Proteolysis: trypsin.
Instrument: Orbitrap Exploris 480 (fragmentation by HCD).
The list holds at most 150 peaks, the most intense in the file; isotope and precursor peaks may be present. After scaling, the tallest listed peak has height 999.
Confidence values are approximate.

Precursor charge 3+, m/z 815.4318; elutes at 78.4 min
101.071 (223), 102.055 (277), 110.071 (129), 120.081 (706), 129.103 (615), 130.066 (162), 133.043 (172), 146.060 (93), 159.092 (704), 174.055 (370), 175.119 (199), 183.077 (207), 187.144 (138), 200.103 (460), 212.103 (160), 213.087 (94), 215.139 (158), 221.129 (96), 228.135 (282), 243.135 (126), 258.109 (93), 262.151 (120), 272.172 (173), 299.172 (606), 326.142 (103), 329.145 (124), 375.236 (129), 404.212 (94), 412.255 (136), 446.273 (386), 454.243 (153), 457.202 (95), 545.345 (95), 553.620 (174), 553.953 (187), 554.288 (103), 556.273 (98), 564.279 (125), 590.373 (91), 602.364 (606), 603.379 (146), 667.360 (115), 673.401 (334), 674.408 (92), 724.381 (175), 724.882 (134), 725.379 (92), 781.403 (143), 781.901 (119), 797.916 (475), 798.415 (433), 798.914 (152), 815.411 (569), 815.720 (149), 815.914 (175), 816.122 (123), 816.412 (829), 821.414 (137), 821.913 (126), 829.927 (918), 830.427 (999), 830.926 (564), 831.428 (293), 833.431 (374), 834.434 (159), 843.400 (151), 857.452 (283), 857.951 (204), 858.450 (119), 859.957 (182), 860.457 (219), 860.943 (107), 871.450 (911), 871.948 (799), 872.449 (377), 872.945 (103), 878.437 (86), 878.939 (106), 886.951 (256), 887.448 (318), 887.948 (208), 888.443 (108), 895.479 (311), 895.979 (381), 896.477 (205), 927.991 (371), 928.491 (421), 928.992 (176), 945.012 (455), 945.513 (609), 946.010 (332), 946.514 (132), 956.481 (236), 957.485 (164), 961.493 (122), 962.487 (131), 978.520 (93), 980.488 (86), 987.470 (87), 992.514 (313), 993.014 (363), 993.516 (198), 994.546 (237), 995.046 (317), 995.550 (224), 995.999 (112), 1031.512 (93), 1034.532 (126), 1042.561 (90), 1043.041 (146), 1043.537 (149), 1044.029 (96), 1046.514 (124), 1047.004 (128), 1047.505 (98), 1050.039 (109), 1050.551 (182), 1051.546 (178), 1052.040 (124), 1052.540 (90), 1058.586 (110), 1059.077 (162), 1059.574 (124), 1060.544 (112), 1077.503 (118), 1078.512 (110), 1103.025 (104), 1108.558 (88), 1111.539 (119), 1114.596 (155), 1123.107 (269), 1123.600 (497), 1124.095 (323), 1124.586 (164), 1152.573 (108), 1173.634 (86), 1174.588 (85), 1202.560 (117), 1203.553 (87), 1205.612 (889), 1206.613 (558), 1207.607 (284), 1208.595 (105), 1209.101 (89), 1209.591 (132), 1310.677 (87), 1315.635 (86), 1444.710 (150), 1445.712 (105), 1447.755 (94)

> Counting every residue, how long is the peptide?
Number of residues: 23.

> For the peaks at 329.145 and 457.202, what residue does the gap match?
Here the gap is 128.057, a match for glutamine (Q) with its residue mass of 128.059.

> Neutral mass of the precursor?
The neutral mass is 2443.274 Da, from (m/z − 1.00728) × 3.

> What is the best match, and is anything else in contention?
AQEQVVAGTLHHLTLEAIEAGEK
ID confidence: high

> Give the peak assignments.
immonium Q	101.071
immonium E	102.055
immonium H	110.071
y1-H2O	129.103
y2-NH3 2+	130.066
b2-NH3	183.077
b2	200.103
b3	329.145
y4	404.212
b4	457.202
b5	556.273
y13 2+	724.381
y13 2+ isotope	724.882
y13 2+ 2nd isotope	725.379
y16 2+	859.957
y16 2+ isotope	860.457
y17-NH3 2+	886.951
y17-NH3 2+ isotope	887.448
y17-NH3 2+ 2nd isotope	887.948
y17-NH3 2+ 3rd isotope	888.443
y17 2+	895.479
y17 2+ isotope	895.979
y17 2+ 2nd isotope	896.477
y18 2+	945.012
y18 2+ isotope	945.513
y18 2+ 2nd isotope	946.010
y18 2+ 3rd isotope	946.514
y19 2+	994.546
y19 2+ isotope	995.046
y19 2+ 2nd isotope	995.550
y20 2+	1058.586
y10	1060.544
y21-NH3 2+	1114.596
y21 2+	1123.107
y21 2+ isotope	1123.600
y21 2+ 2nd isotope	1124.095
y11	1173.634
y12	1310.677
y13	1447.755

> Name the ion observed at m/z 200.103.
mz=200.103; ion=b2; description=the first 2 residues (AQ), charge 1+